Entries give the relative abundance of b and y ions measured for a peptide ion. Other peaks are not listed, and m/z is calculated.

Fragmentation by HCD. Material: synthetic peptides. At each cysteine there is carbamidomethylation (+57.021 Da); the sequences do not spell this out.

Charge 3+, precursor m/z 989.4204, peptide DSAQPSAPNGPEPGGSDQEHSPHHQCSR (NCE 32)
mz[175.12]=51 (y1)
mz[203.07]=202 (b2)
mz[274.10]=164 (b3)
mz[402.16]=190 (b4)
mz[422.18]=63 (y3)
mz[550.24]=114 (y4)
mz[637.78]=51 (y10^2)
mz[657.28]=126 (b7)
mz[759.32]=51 (y12^2)
mz[824.36]=76 (y6)
mz[908.38]=708 (y16^2)
mz[921.41]=392 (y7)
mz[1008.44]=139 (y8)
mz[1021.43]=177 (y18^2)
mz[1022.45]=139 (b11)
mz[1049.94]=430 (y19^2)
mz[1106.96]=76 (y20^2)
mz[1145.50]=114 (y9)
mz[1155.49]=999 (y21^2)
mz[1191.01]=101 (y22^2)
mz[1274.54]=266 (y10)
mz[1283.05]=493 (y24^2)
mz[1402.60]=101 (y11)

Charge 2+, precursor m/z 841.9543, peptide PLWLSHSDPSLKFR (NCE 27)
mz[175.12]=60 (y1)
mz[211.14]=120 (b2)
mz[322.19]=40 (y2)
mz[397.22]=320 (b3)
mz[450.28]=40 (y3)
mz[510.31]=130 (b4)
mz[543.79]=40 (y9^2)
mz[587.30]=80 (y10^2)
mz[597.34]=130 (b5)
mz[643.85]=100 (y11^2)
mz[734.40]=100 (b6)
mz[736.89]=579 (y12^2)
mz[747.45]=999 (y6)
mz[793.43]=140 (y13^2)
mz[821.43]=90 (b7)
mz[862.48]=100 (y7)
mz[936.46]=569 (b8)
mz[949.51]=280 (y8)
mz[1086.57]=310 (y9)
mz[1173.60]=420 (y10)
mz[1233.63]=20 (b11)
mz[1286.69]=160 (y11)
mz[1361.72]=30 (b12)
mz[1472.76]=50 (y12)

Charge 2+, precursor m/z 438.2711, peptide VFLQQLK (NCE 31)
mz[147.11]=140 (y1)
mz[247.14]=290 (b2)
mz[260.20]=110 (y2)
mz[315.20]=30 (y5^2)
mz[388.26]=210 (y3)
mz[388.74]=30 (y6^2)
mz[516.31]=230 (y4)
mz[629.40]=999 (y5)
mz[776.47]=509 (y6)

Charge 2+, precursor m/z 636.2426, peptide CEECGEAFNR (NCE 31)
mz[175.12]=110 (y1)
mz[289.16]=140 (y2)
mz[290.08]=629 (b2)
mz[419.12]=360 (b3)
mz[427.18]=50 (y7^2)
mz[436.23]=210 (y3)
mz[507.27]=460 (y4)
mz[579.15]=40 (b4)
mz[636.31]=130 (y5)
mz[693.33]=769 (y6)
mz[765.22]=20 (b6)
mz[853.36]=829 (y7)
mz[982.40]=999 (y8)
mz[1111.45]=140 (y9)

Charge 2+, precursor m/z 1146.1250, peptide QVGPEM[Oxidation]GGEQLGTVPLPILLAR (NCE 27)
mz[175.12]=100 (y1)
mz[228.13]=20 (b2)
mz[246.16]=130 (y2)
mz[359.24]=90 (y3)
mz[472.32]=140 (y4)
mz[511.25]=30 (b5)
mz[658.29]=30 (b6)
mz[682.46]=410 (y6)
mz[715.31]=10 (b7)
mz[772.33]=20 (b8)
mz[795.55]=20 (y7)
mz[891.00]=20 (y17^2)
mz[892.60]=999 (y8)
mz[901.37]=50 (b9)
mz[991.67]=180 (y9)
mz[1004.05]=120 (y19^2)
mz[1029.43]=30 (b10)
mz[1032.56]=360 (y20^2)
mz[1082.10]=20 (y21^2)
mz[1092.71]=100 (y10)
mz[1142.51]=60 (b11)
mz[1149.74]=450 (y11)
mz[1199.54]=10 (b12)
mz[1262.82]=150 (y12)
mz[1300.58]=30 (b13)
mz[1390.88]=100 (y13)
mz[1399.65]=70 (b14)
mz[1519.92]=30 (y14)
mz[1576.94]=30 (y15)
mz[1609.79]=30 (b16)
mz[1633.96]=80 (y16)
mz[1781.00]=20 (y17)

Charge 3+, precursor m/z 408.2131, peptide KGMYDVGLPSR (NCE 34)
mz[175.12]=410 (y1)
mz[180.11]=250 (y3^2)
mz[186.12]=20 (b2)
mz[262.15]=150 (y2)
mz[317.16]=50 (b3)
mz[359.20]=999 (y3)
mz[472.29]=60 (y4)
mz[480.23]=60 (b4)
mz[519.26]=10 (y9^2)
mz[529.31]=290 (y5)
mz[595.25]=290 (b5)
mz[628.38]=10 (y6)
mz[694.32]=20 (b6)
mz[751.34]=130 (b7)

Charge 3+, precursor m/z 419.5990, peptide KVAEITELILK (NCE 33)
mz[147.11]=733 (y1)
mz[187.14]=53 (y3^2)
mz[228.17]=96 (b2)
mz[260.20]=999 (y2)
mz[299.21]=128 (b3)
mz[373.28]=404 (y3)
mz[428.25]=755 (b4)
mz[486.36]=510 (y4)
mz[541.33]=361 (b5)
mz[615.41]=436 (y5)
mz[642.38]=43 (b6)
mz[716.46]=436 (y6)
mz[771.42]=64 (b7)

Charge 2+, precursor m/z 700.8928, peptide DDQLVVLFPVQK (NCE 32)
mz[147.11]=30 (y1)
mz[231.06]=170 (b2)
mz[275.17]=140 (y2)
mz[359.12]=689 (b3)
mz[374.24]=30 (y3)
mz[471.29]=999 (y4)
mz[472.20]=400 (b4)
mz[571.27]=160 (b5)
mz[618.36]=400 (y5)
mz[670.34]=60 (b6)
mz[731.45]=270 (y6)
mz[783.42]=20 (b7)
mz[830.51]=599 (y7)
mz[929.58]=360 (y8)
mz[1042.67]=110 (y9)

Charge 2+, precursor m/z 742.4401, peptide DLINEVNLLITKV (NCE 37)
mz[229.12]=999 (b2)
mz[246.18]=396 (y2)
mz[342.20]=151 (b3)
mz[347.23]=396 (y3)
mz[456.25]=189 (b4)
mz[460.31]=207 (y4)
mz[573.40]=132 (y5)
mz[585.29]=75 (b5)
mz[684.36]=57 (b6)
mz[686.48]=38 (y6)
mz[800.52]=94 (y7)
mz[899.59]=75 (y8)
mz[911.48]=38 (b8)
mz[1028.64]=19 (y9)
mz[1142.68]=75 (y10)

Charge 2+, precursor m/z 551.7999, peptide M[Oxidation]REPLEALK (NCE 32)
mz[147.11]=999 (y1)
mz[260.20]=460 (y2)
mz[265.62]=40 (b4^2)
mz[304.14]=30 (b2)
mz[322.17]=60 (b5^2)
mz[331.23]=380 (y3)
mz[386.69]=380 (b6^2)
mz[422.21]=300 (b7^2)
mz[433.19]=120 (b3)
mz[460.28]=90 (y4)
mz[478.28]=30 (y8^2)
mz[530.24]=50 (b4)
mz[643.32]=230 (b5)
mz[670.41]=140 (y6)
mz[772.37]=639 (b6)
mz[799.46]=70 (y7)
mz[843.40]=999 (b7)
mz[956.49]=430 (b8)

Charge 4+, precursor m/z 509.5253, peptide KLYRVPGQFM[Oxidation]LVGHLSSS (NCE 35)
mz[106.05]=549 (y1)
mz[193.08]=150 (y2)
mz[242.19]=50 (b2)
mz[280.11]=20 (y3)
mz[314.86]=20 (b8^3)
mz[330.71]=30 (b5^2)
mz[379.24]=100 (b6^2)
mz[393.20]=20 (y4)
mz[407.75]=90 (b7^2)
mz[412.89]=20 (b10^3)
mz[471.78]=999 (b8^2)
mz[530.26]=60 (y5)
mz[545.31]=929 (b9^2)
mz[548.30]=120 (b14^3)
mz[561.35]=20 (b4)
mz[587.28]=220 (y6)
mz[615.01]=30 (b16^3)
mz[618.83]=470 (b10^2)
mz[660.42]=60 (b5)
mz[675.37]=100 (b11^2)
mz[686.35]=170 (y7)
mz[724.91]=40 (b12^2)
mz[753.42]=50 (b13^2)
mz[799.43]=120 (y8)
mz[821.95]=30 (b14^2)
mz[942.55]=100 (b8)
mz[1089.62]=20 (b9)